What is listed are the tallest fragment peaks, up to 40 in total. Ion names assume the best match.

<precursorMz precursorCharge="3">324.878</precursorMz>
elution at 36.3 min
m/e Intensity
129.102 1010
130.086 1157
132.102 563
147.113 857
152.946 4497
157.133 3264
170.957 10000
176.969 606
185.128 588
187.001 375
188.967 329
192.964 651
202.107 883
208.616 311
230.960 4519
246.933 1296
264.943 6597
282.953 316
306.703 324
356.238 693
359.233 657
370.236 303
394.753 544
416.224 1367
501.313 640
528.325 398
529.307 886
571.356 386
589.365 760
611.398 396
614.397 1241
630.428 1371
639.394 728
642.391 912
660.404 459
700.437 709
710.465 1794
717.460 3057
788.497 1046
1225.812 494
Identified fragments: [(147.113, "y1"), (630.428, "y5"), (717.460, "y6"), (359.233, "y6++"), (788.497, "y7"), (394.753, "y7++"), (185.128, "b2"), (129.102, "y1-H2O"), (130.086, "y1-NH3"), (700.437, "y6-NH3"), (157.133, "a2"), (416.224, "int ASTR")]
Sequence: ALASTRILK (prob. 0.99)
Chemical formula: C43H81N13O12
Bond coverage: 4 of 8
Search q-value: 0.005
From protein: Golgi-associated plant pathogenesis-related protein 1 (GLIPR2, Q9H4G4)
Position in protein: 45-53
Organism: Homo sapiens
Precursor neutral mass: 971.612 Da

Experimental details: Taxon: Homo sapiens. There was no protease digestion in this experiment. These spectra were measured on Orbitrap Fusion Lumos.